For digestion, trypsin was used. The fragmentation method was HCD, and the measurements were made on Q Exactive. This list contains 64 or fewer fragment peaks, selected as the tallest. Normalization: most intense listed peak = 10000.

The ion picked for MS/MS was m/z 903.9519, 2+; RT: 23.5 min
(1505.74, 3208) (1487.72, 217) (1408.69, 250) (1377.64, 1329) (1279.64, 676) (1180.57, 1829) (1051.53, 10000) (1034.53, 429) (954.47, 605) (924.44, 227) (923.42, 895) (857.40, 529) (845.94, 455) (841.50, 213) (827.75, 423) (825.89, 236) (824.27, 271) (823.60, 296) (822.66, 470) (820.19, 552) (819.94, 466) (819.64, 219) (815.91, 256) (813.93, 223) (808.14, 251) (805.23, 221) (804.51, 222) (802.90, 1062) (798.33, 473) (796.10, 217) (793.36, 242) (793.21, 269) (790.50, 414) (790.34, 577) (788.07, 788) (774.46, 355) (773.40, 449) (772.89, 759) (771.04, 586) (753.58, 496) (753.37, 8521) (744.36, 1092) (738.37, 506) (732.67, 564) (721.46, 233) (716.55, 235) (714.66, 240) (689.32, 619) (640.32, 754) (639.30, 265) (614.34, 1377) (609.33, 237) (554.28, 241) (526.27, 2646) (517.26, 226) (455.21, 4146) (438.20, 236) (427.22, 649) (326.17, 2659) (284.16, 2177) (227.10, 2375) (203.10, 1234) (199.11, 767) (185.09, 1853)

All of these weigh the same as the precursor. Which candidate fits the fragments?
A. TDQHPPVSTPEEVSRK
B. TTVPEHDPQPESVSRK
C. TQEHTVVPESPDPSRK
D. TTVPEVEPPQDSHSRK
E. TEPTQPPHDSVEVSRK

Final answer: D, TTVPEVEPPQDSHSRK.

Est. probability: 99%
Annotation:
ion	m/z
y5	614.34
y8	954.47
y9	1051.53
y9^2	526.27
y10	1180.57
y11	1279.64
y11^2	640.32
y12	1408.69
y13	1505.74
y13^2	753.37
y14^2	802.90
b2	203.10
y9-H2O^2	517.26
y13-H2O	1487.72
y13-H2O^2	744.36
b2-H2O	185.09
b3-H2O	284.16
b6-H2O	609.33
b7-H2O	738.37
PE-CO internal	199.11
PE internal	227.10
VPE internal	326.17
TVPE internal	427.22
PPQD internal	438.20
PEVE internal	455.21